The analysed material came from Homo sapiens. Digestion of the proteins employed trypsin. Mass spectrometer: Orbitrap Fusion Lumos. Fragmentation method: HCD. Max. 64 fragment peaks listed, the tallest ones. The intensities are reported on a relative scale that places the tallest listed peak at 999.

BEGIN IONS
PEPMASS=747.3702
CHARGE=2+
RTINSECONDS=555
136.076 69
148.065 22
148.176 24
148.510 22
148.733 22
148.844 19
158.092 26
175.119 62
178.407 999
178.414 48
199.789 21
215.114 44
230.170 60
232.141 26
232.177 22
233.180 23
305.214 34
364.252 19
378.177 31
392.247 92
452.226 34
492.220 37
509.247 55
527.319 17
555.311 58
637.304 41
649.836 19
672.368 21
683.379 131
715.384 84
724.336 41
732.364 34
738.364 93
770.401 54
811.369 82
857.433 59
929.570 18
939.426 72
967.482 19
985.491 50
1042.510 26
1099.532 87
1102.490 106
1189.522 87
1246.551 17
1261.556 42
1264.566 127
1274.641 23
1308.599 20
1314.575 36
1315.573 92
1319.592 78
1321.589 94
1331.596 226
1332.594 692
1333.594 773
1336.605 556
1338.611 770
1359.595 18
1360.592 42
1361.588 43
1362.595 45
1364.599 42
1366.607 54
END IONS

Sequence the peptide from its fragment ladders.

Precursor record: m/z 747.3702 | charge 2+ | neutral mass 1492.726 Da.

The y-ion series, read from the C-terminus, with a start of 19.018 (water plus a proton):
y1 175.119: +156.101 = R
y2 232.141: +57.022 = G
y4 452.226: +220.085 = a gap that fits G + Y (order open)
y5 509.247: +57.021 = G
y6 637.304: +128.057 = Q
y7 724.336: +87.032 = S
y8 811.369: +87.033 = S
y9 939.426: +128.057 = Q
y10 1102.490: +163.064 = Y
Step from the last y ion to MH+: 391.24 = S with the terminal +304.21

The b series goes from the N-terminus, and its starting value is a proton (1.007):
b1 392.247: +391.240 = S with the terminal +304.21
b2 555.311: +163.064 = Y
b4 770.401: +215.090 = a gap that fits N + T, or Q + S (order open)
b5 857.433: +87.032 = S
b6 985.491: +128.058 = Q
b7 1042.510: +57.019 = G
b8 1099.532: +57.022 = G
Last b -> MH+ - H2O (whole peptide): 376.19 = a gap of unknown composition

Given the precursor mass, the b ion at 1099.532 and the y ion at 232.141 break bonds that are 163.07 apart: Y

The peptide that matches is [TMTpro]-SYQSSQGGYGR, with a calculated mass of 1492.723 Da.

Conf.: 0.99
Ion assignments: 175.12 y1 +R, 232.14 y2 +G, 452.23 y4 +GY, 509.25 y5 +G, 637.30 y6 +Q, 724.34 y7 +S, 811.37 y8 +S, 939.43 y9 +Q, 1102.49 y10 +Y, 392.25 b1 +[TMTpro]-S, 555.31 b2 +Y, 770.40 b4 +QS, 857.43 b5 +S, 985.49 b6 +Q, 1042.51 b7 +G, 1099.53 b8 +G, 158.09 y1-NH3, 215.11 y2-NH3, 378.18 y3-NH3, 492.22 y5-NH3, 967.48 b6-H2O, 364.25 a1, 527.32 a2, 738.36 precursor-H2O++, 136.08 Imm-Y, 305.21 cleaved tag